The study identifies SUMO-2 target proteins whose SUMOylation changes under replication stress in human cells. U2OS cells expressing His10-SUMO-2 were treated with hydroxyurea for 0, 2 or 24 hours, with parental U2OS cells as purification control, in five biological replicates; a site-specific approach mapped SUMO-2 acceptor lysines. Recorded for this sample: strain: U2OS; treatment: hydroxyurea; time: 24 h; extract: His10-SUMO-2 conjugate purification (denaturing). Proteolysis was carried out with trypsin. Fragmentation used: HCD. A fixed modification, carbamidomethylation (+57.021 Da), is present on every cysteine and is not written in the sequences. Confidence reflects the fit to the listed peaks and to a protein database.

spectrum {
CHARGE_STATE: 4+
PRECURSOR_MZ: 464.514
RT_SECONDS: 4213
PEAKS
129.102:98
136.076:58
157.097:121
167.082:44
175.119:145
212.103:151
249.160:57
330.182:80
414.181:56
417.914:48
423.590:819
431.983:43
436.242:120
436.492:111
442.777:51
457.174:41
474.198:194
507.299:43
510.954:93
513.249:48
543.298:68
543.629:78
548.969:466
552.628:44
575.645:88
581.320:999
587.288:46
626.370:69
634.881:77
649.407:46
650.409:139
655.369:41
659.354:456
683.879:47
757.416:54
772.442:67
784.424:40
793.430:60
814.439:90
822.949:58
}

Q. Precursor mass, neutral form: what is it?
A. 1854.027 Da, found by subtracting 1.00728 from the m/z and multiplying the difference by 4.

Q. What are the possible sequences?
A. IPNFDVREIVNNIRR
Estimated probability: 99%

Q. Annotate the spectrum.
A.
ion	m/z
y1+	175.119
int(PN)	212.103
y10+++	423.590
y14++++	436.242
y14++++ isotope	436.492
y7++	442.777
int(PNFD)	474.198
y8++	507.299
y12+++	510.954
y13+++	548.969
y14+++	581.320
b5+	587.288
y10-NH3++	626.370
y10++	634.881
y5-NH3+	655.369
y11-NH3++	683.879
y12-NH3++	757.416
y13-NH3++	814.439
y13++	822.949